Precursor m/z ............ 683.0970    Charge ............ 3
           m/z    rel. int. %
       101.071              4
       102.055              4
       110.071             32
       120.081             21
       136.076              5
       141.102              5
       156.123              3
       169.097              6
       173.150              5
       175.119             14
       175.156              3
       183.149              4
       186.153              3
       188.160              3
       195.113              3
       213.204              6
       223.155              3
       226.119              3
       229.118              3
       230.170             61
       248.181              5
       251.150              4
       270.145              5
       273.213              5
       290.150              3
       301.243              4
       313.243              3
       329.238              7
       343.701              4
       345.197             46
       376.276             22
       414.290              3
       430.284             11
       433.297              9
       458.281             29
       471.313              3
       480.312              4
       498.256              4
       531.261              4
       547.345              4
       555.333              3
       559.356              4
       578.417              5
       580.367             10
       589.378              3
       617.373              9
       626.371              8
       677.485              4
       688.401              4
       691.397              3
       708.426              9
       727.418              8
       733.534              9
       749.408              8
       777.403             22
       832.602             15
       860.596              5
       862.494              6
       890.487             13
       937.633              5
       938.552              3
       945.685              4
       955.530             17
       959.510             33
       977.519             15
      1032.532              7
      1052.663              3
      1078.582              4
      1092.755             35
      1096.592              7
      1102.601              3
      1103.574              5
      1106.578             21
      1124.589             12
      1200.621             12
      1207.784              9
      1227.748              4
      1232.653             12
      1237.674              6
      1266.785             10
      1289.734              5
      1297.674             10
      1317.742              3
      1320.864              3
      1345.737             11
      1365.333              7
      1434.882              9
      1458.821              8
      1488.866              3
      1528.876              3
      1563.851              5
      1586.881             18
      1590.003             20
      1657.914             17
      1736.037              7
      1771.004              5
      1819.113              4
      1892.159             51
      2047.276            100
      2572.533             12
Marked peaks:
* 376.276 = y1 +K(+229.16)
* 733.534 = y2 +K(+229.16)
* 832.602 = y3 +V
* 945.685 = y4 +I
* 1092.755 = y5 +F
* 1207.784 = y6 +D
* 1320.864 = y7 +I
* 1590.003 = y10 +PAT
* 345.197 = b1 +(+229.16)-D
* 458.281 = b2 +L
* 555.333 = b3 +P
* 626.371 = b4 +A
* 727.418 = b5 +T
* 955.530 = b7 +ID
* 1102.601 = b8 +F
* 430.284 = a2
* 2047.276 = prec
* 270.145 = int(PAT)
* 498.256 = int(PATID)
* 120.081 = immonium F
* 230.170 = intact tag
Proposed peptides:
  (+229.16)-DLPATIDFIVK(+229.16)K(+229.16) - very strong
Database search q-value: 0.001; Protein's organism: Homo sapiens; Cleavage: one end was not made by the enzyme; Order not shown by the fragments: none

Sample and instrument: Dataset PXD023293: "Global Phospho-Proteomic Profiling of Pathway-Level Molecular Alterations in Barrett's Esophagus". The sample is from Homo sapiens. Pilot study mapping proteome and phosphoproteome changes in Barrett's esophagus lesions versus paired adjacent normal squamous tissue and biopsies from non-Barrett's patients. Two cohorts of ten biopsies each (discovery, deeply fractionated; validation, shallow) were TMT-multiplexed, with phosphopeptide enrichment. Proteins were cut into peptides with trypsin. The mass spectrometer was Q Exactive HF-X. The software merged each recognised isotope cluster into one peak at charge 1.